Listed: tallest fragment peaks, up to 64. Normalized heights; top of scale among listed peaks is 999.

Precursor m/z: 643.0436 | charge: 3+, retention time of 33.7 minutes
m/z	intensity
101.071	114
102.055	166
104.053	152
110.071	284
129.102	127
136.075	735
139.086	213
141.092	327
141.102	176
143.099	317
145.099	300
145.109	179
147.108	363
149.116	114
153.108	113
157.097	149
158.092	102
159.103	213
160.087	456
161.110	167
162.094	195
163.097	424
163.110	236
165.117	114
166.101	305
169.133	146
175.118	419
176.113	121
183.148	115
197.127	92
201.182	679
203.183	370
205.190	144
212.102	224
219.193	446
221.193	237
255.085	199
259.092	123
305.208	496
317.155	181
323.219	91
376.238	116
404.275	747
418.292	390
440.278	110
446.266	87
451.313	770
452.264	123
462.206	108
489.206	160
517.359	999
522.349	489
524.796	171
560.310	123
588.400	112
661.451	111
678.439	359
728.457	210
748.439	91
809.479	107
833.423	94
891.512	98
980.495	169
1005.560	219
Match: (itraq8)-VIPNYNLMGVAK(itraq8) [very strong, 99%]
Mods: an iTRAQ 8-plex tag on the N-terminus and an iTRAQ 8-plex tag on K12 | Molecular formula: C74[13C]14H147N21[15N]2O22S | Error: -6.9 ppm | Matched intensity: 34% | Bond coverage: 9 of 11 | Protein match: Enoyl-[acyl-carrier-protein] reductase [NADH] (MAE_01820, B0JRF9) | Residues: 154-165 | Organism: Microcystis aeruginosa | Precursor neutral mass: 1926.109 Da
Labelled peaks:
* 104.05 = imm. M
* 136.08 = imm. Y
* 305.21 = tag ion
* 404.28 = b1
* 451.31 = y1
* 489.21 = internal PNYN
* 517.36 = b2
* 522.35 = y2
* 678.44 = y4
* 728.46 = b4
* 809.48 = y5
* 891.51 = b5
* 1005.56 = b6

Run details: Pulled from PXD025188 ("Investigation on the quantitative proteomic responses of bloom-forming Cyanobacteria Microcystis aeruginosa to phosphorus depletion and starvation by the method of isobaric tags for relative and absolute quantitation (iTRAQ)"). Derived from Microcystis aeruginosa. The study asks how phosphorus limitation changes the proteome of the bloom-forming cyanobacterium Microcystis aeruginosa FACHB-905 and its microcystin production. Cultures were grown for 7 days at 5.4, 0.054 or 0 mg/L phosphorus, and biological replicates were combined in one 8-plex iTRAQ experiment. The runs are the 15 SCX fractions of that single labelled mixture. Cells ground in liquid nitrogen, TCA/acetone precipitation, SDT lysis, FASP trypsin digestion, 8-plex iTRAQ labelling, pooled, SCX fractionation into 15 fractions, C18 nanoLC-MS/MS (60 min) on Q Exactive, positive mode, top-10 HCD. Sample details: strain: FACHB-905; material: cells; medium: BG-11 with varied phosphorus; time: 7 days; mixed conditions: phosphorus 5.4 mg/L (2 replicates), 0.054 mg/L (3 replicates), 0 mg/L (3 replicates); fraction: SCX fraction 9. Enzyme used for proteolysis: trypsin. MS instrument: Q Exactive HF | fragmentation: HCD.